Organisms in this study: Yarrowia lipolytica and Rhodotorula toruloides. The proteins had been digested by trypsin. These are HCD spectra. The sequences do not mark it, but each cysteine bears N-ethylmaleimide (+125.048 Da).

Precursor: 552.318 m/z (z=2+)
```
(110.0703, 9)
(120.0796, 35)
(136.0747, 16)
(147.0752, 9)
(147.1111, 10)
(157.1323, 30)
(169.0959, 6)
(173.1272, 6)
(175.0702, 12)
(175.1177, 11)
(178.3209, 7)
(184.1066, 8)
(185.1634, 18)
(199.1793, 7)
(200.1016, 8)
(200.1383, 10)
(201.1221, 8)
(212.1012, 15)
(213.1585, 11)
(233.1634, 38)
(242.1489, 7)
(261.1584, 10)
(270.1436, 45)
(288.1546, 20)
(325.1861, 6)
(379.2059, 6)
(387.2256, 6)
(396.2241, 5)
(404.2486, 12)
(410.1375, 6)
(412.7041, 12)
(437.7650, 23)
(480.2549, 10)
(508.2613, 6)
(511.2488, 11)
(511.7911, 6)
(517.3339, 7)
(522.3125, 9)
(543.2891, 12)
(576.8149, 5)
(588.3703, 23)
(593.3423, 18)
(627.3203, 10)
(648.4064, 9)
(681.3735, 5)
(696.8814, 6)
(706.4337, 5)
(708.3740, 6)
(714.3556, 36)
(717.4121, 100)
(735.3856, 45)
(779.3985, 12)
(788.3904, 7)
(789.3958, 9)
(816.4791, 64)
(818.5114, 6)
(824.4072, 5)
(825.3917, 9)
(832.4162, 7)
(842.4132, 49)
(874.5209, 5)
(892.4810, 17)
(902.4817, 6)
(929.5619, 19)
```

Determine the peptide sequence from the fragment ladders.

Given a precursor m/z of 552.318 and a charge of 2+, the neutral mass equals 1102.621 Da.

Here is the y series, read from the C-terminus and starting from water plus a proton (19.018):
y1 147.1111: +128.0933 = K
y? 404.2486: +257.1375 = perhaps E + K, or R + T (order unknown)
y? 517.3339: +113.0853 = L/I
y? 588.3703: +71.0364 = A
y? 717.4121: +129.0418 = E
y? 816.4791: +99.0670 = V
y? 929.5619: +113.0828 = L/I
Remainder from the last y ion to MH+: 174.07 = maybe S + S

In the b series, reading runs from the N-terminus and begins at a proton (1.007):
b2 175.0702: +174.0629 = maybe S + S
b3 288.1546: +113.0844 = L/I
b4 387.2256: +99.0710 = V

Reading, N- to C-terminus: [gap 174.0629]LVEAL[gap 257.1375]K (unresolved stretches are given as masses). Any L could be I.

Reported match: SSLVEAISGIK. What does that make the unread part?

Gap 174.0629 -> SS (174.064)
Gap 257.1375 -> SGI (257.138)
The peptide's calculated mass is 1102.623 Da.

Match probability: 99%
Fragment ions: {"a2": 147.0752, "y1": 147.1111, "b2": 175.0702, "b3-18": 270.1436, "b3": 288.1546, "b4": 387.2256, "y4": 404.2486, "y5": 517.3339, "y6": 588.3703, "y7": 717.4121, "y8": 816.4791, "y9": 929.5619}